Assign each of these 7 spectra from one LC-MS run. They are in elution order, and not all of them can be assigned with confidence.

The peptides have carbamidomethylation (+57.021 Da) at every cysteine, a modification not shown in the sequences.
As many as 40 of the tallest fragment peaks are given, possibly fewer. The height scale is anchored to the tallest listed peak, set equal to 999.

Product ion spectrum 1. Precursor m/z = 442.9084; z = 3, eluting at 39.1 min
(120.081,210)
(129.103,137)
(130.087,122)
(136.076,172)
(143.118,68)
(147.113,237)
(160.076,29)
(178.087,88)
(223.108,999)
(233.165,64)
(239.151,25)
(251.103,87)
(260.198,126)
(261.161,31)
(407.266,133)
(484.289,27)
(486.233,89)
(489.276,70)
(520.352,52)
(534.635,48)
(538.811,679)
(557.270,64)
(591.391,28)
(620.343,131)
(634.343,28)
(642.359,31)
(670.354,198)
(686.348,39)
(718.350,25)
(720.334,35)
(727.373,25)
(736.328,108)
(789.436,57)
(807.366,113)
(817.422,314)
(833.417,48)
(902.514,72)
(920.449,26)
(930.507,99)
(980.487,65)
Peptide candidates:
* SYVRDDAIFIK	firm, 99%
From protein: TNF receptor-associated factor 2 (TRAF2, Q12933)
Identified fragments:
(120.081,210) [F immonium]
(129.103,137) [y(1)-H2O]
(130.087,122) [y(1)-NH3]
(136.076,172) [Y immonium]
(143.118,68) [?]
(147.113,237) [y(1)]
(160.076,29) [?]
(178.087,88) [?]
(223.108,999) [a(2)]
(233.165,64) [internal-IF-CO]
(239.151,25) [?]
(251.103,87) [b(2)]
(260.198,126) [y(2)]
(261.161,31) [internal-IF]
(407.266,133) [y(3)]
(484.289,27) [?]
(486.233,89) [internal-VRDD]
(489.276,70) [y(8)^2+]
(520.352,52) [y(4)]
(534.635,48) [?]
(538.811,679) [y(9)^2+]
(557.270,64) [?]
(591.391,28) [y(5)]
(620.343,131) [y(10)^2+]
(634.343,28) [?]
(642.359,31) [?]
(670.354,198) [?]
(686.348,39) [?]
(718.350,25) [?]
(720.334,35) [?]
(727.373,25) [?]
(736.328,108) [b(6)]
(789.436,57) [?]
(807.366,113) [b(7)]
(817.422,314) [?]
(833.417,48) [?]
(902.514,72) [?]
(920.449,26) [b(8)]
(930.507,99) [?]
(980.487,65) [?]

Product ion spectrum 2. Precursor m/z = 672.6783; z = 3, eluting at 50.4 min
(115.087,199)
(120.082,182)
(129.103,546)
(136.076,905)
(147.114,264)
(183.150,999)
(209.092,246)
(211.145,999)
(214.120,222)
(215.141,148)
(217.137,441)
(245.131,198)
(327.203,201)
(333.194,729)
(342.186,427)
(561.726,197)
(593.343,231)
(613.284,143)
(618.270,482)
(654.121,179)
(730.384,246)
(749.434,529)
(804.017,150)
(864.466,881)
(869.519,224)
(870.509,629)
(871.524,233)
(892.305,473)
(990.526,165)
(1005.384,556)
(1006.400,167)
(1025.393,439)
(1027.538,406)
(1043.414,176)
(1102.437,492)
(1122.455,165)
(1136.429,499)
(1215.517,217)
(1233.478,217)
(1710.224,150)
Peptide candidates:
* KVLEMEASTYDGVFIWK	good, 90%
From protein: TNF receptor-associated factor 2 (TRAF2, Q12933)
Identified fragments:
(115.087,199) [?]
(120.082,182) [F immonium]
(129.103,546) [y(1)-H2O]
(136.076,905) [Y immonium]
(147.114,264) [y(1)]
(183.150,999) [?]
(209.092,246) [?]
(211.145,999) [b(2)-NH3]
(214.120,222) [?]
(215.141,148) [?]
(217.137,441) [?]
(245.131,198) [?]
(327.203,201) [?]
(333.194,729) [y(2)]
(342.186,427) [?]
(561.726,197) [?]
(593.343,231) [y(4)]
(613.284,143) [?]
(618.270,482) [?]
(654.121,179) [?]
(730.384,246) [b(6)]
(749.434,529) [y(6)]
(804.017,150) [?]
(864.466,881) [y(7)]
(869.519,224) [?]
(870.509,629) [?]
(871.524,233) [?]
(892.305,473) [?]
(990.526,165) [?]
(1005.384,556) [?]
(1006.400,167) [?]
(1025.393,439) [?]
(1027.538,406) [y(8)]
(1043.414,176) [?]
(1102.437,492) [?]
(1122.455,165) [?]
(1136.429,499) [?]
(1215.517,217) [?]
(1233.478,217) [?]
(1710.224,150) [?]

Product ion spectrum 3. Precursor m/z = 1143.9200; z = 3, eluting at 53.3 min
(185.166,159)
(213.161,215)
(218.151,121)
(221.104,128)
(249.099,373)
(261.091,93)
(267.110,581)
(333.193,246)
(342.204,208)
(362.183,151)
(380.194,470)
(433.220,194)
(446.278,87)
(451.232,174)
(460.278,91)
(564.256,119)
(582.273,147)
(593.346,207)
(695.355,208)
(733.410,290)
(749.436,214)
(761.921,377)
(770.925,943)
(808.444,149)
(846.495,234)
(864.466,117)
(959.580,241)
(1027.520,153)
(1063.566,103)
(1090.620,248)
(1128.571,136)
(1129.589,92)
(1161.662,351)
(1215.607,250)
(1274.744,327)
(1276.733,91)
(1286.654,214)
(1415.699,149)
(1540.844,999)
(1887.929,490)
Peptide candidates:
* IGLKDLAM[+15.9949]ADLEQKVLEMEASTYDGVFIWK	fair, 75%
* IGLKDLAMADLEQKVLEM[+15.9949]EASTYDGVFIWK	speculative, 15%
From protein: TNF receptor-associated factor 2 (TRAF2, Q12933)
Identified fragments for the first candidate:
(185.166,159) [?]
(213.161,215) [?]
(218.151,121) [?]
(221.104,128) [?]
(249.099,373) [?]
(261.091,93) [?]
(267.110,581) [?]
(333.193,246) [y(2)]
(342.204,208) [internal-VLE]
(362.183,151) [?]
(380.194,470) [?]
(433.220,194) [?]
(446.278,87) [y(3)]
(451.232,174) [?]
(460.278,91) [?]
(564.256,119) [?]
(582.273,147) [?]
(593.346,207) [y(4)]
(695.355,208) [?]
(733.410,290) [?]
(749.436,214) [y(6)]
(761.921,377) [?]
(770.925,943) [?]
(808.444,149) [?]
(846.495,234) [?]
(864.466,117) [y(7)]
(959.580,241) [?]
(1027.520,153) [y(8)]
(1063.566,103) [b(19)-H2O^2+]
(1090.620,248) [?]
(1128.571,136) [y(9)]
(1129.589,92) [?]
(1161.662,351) [?]
(1215.607,250) [y(10)]
(1274.744,327) [?]
(1276.733,91) [?]
(1286.654,214) [b(12)]
(1415.699,149) [y(12)]
(1540.844,999) [?]
(1887.929,490) [y(16)]

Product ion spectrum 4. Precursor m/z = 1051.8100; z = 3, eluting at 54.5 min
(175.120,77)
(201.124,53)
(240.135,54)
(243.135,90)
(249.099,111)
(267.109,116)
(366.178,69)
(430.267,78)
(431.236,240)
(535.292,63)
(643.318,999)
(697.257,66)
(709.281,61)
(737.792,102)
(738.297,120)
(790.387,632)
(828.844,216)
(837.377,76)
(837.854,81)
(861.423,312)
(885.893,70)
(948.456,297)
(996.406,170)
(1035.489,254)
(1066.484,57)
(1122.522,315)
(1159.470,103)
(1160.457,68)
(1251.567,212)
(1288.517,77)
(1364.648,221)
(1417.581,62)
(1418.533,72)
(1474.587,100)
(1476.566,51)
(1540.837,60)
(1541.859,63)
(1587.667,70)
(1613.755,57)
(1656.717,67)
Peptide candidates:
* CAACVHEGIYEEGISILESSSAFPDNAAR	good, 90%
From protein: TNF receptor-associated factor 2 (TRAF2, Q12933)
Identified fragments:
(175.120,77) [y(1)]
(201.124,53) [internal-IS]
(240.135,54) [?]
(243.135,90) [internal-LE]
(249.099,111) [internal-HE-H2O]
(267.109,116) [internal-HE]
(366.178,69) [internal-VHE]
(430.267,78) [?]
(431.236,240) [y(4)]
(535.292,63) [?]
(643.318,999) [y(6)]
(697.257,66) [?]
(709.281,61) [?]
(737.792,102) [?]
(738.297,120) [?]
(790.387,632) [y(7)]
(828.844,216) [?]
(837.377,76) [?]
(837.854,81) [?]
(861.423,312) [y(8)]
(885.893,70) [?]
(948.456,297) [y(9)]
(996.406,170) [?]
(1035.489,254) [y(10)]
(1066.484,57) [?]
(1122.522,315) [y(11)]
(1159.470,103) [?]
(1160.457,68) [?]
(1251.567,212) [y(12)]
(1288.517,77) [?]
(1364.648,221) [y(13)]
(1417.581,62) [?]
(1418.533,72) [?]
(1474.587,100) [?]
(1476.566,51) [?]
(1540.837,60) [?]
(1541.859,63) [?]
(1587.667,70) [?]
(1613.755,57) [?]
(1656.717,67) [?]

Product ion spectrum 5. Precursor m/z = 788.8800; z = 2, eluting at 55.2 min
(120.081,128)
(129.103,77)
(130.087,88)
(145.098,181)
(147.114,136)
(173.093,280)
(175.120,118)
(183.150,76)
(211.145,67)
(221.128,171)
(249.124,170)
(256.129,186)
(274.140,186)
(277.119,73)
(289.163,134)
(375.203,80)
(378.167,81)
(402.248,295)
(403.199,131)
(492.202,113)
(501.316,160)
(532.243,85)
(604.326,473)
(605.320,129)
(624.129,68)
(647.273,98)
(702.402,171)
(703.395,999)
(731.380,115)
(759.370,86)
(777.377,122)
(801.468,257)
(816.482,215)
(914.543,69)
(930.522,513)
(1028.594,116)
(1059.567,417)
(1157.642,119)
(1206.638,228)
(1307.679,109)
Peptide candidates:
* [+43.0058]-EVVFEEPEAEEVK	tentative, 60%
Identified fragments:
(120.081,128) [F immonium]
(129.103,77) [y(1)-H2O]
(130.087,88) [y(1)-NH3]
(145.098,181) [?]
(147.114,136) [y(1)]
(173.093,280) [?]
(175.120,118) [?]
(183.150,76) [?]
(211.145,67) [?]
(221.128,171) [?]
(249.124,170) [?]
(256.129,186) [?]
(274.140,186) [?]
(277.119,73) [?]
(289.163,134) [?]
(375.203,80) [?]
(378.167,81) [?]
(402.248,295) [?]
(403.199,131) [?]
(492.202,113) [?]
(501.316,160) [?]
(532.243,85) [?]
(604.326,473) [?]
(605.320,129) [?]
(624.129,68) [?]
(647.273,98) [?]
(702.402,171) [?]
(703.395,999) [?]
(731.380,115) [?]
(759.370,86) [?]
(777.377,122) [?]
(801.468,257) [?]
(816.482,215) [?]
(914.543,69) [?]
(930.522,513) [?]
(1028.594,116) [?]
(1059.567,417) [?]
(1157.642,119) [?]
(1206.638,228) [?]
(1307.679,109) [?]

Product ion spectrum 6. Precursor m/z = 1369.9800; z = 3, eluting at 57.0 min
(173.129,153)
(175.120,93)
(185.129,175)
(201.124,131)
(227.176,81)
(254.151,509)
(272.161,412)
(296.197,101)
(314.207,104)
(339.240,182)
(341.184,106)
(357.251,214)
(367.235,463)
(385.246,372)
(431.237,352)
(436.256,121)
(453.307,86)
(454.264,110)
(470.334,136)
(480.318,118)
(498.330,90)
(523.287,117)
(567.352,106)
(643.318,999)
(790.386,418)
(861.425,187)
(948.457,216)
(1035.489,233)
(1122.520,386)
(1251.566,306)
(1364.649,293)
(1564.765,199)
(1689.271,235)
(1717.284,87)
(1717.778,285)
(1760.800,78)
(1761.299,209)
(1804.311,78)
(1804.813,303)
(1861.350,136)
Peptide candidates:
* ASILSSGPQNCAACVHEGIYEEGISILESSSAFPDNAAR	good, 90%
From protein: TNF receptor-associated factor 2 (TRAF2, Q12933)
Identified fragments:
(173.129,153) [internal-SI-CO]
(175.120,93) [y(1)]
(185.129,175) [?]
(201.124,131) [internal-SI]
(227.176,81) [internal-IL]
(254.151,509) [b(3)-H2O]
(272.161,412) [b(3)]
(296.197,101) [internal-SIL-H2O]
(314.207,104) [internal-SIL]
(339.240,182) [?]
(341.184,106) [?]
(357.251,214) [a(4)]
(367.235,463) [b(4)-H2O]
(385.246,372) [b(4)]
(431.237,352) [y(4)]
(436.256,121) [?]
(453.307,86) [?]
(454.264,110) [b(5)-H2O]
(470.334,136) [?]
(480.318,118) [?]
(498.330,90) [?]
(523.287,117) [?]
(567.352,106) [?]
(643.318,999) [y(6)]
(790.386,418) [y(7)]
(861.425,187) [y(8)]
(948.457,216) [y(9)]
(1035.489,233) [y(10)]
(1122.520,386) [y(11)]
(1251.566,306) [y(12)]
(1364.649,293) [y(13)]
(1564.765,199) [y(15)]
(1689.271,235) [y(31)-H2O^2+]
(1717.284,87) [?]
(1717.778,285) [?]
(1760.800,78) [?]
(1761.299,209) [?]
(1804.311,78) [?]
(1804.813,303) [?]
(1861.350,136) [?]

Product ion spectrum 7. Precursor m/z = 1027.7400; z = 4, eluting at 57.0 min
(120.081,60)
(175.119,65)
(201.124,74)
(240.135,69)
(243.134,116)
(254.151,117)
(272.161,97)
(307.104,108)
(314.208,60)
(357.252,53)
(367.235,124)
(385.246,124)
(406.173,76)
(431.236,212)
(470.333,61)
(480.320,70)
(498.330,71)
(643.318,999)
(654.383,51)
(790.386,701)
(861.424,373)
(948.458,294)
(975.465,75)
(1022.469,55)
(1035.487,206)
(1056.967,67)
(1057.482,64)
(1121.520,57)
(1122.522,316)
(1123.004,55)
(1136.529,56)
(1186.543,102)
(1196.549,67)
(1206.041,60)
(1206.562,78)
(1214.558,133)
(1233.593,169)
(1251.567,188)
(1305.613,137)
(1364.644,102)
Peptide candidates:
* ASILSSGPQNCAACVHEGIYEEGISILESSSAFPDNAAR	good, 90%
From protein: TNF receptor-associated factor 2 (TRAF2, Q12933)
Identified fragments:
(120.081,60) [F immonium]
(175.119,65) [y(1)]
(201.124,74) [internal-SI]
(240.135,69) [?]
(243.134,116) [internal-LE]
(254.151,117) [b(3)-H2O]
(272.161,97) [b(3)]
(307.104,108) [?]
(314.208,60) [internal-SIL]
(357.252,53) [a(4)]
(367.235,124) [b(4)-H2O]
(385.246,124) [b(4)]
(406.173,76) [?]
(431.236,212) [y(4)]
(470.333,61) [?]
(480.320,70) [?]
(498.330,71) [?]
(643.318,999) [y(6)]
(654.383,51) [?]
(790.386,701) [y(7)]
(861.424,373) [y(8)]
(948.458,294) [y(9)]
(975.465,75) [?]
(1022.469,55) [?]
(1035.487,206) [y(10)]
(1056.967,67) [?]
(1057.482,64) [?]
(1121.520,57) [?]
(1122.522,316) [y(11)]
(1123.004,55) [b(21)^2+]
(1136.529,56) [?]
(1186.543,102) [?]
(1196.549,67) [?]
(1206.041,60) [?]
(1206.562,78) [?]
(1214.558,133) [?]
(1233.593,169) [?]
(1251.567,188) [y(12)]
(1305.613,137) [?]
(1364.644,102) [y(13)]

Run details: The sample was sourced from Homo sapiens. Fragmentation: HCD.